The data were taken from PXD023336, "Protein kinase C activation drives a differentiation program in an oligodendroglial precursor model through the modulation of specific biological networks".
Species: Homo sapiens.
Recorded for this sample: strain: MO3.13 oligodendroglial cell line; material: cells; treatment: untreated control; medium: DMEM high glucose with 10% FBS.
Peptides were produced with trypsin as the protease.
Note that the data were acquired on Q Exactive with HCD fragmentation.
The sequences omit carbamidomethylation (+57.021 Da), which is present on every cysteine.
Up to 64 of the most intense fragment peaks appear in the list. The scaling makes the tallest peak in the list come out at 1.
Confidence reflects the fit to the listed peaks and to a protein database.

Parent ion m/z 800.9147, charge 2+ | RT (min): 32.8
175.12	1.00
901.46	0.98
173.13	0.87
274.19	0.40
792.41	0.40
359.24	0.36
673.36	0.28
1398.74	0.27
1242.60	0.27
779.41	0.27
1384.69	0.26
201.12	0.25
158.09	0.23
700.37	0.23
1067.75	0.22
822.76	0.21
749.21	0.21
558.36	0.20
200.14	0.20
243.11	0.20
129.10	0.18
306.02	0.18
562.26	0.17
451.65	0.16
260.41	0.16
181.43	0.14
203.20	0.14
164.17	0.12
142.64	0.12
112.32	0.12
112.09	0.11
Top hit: SIGTANRPMGAGEALR (confidence 90%)
PTMs: none | Chemical formula: C65H113N23O22S | Calculated mass: 1599.8151 Da | From protein: Interleukin enhancer-binding factor 3 (ILF3, Q12906) | Protein positions: 258-273 | Taxon: Homo sapiens | Order taken from the database: S1-I2, G3-R7, P8-M9, G10-E13, A14-L15
Ion assignments:
112.09 R-NH3 immonium
158.09 y_1-NH3
173.13 a_2
175.12 y_1
201.12 b_2
359.24 y_3
673.36 y_7
700.37 b_7
779.41 b_8-H2O
792.41 prec-NH3++
901.46 y_9
1242.60 b_13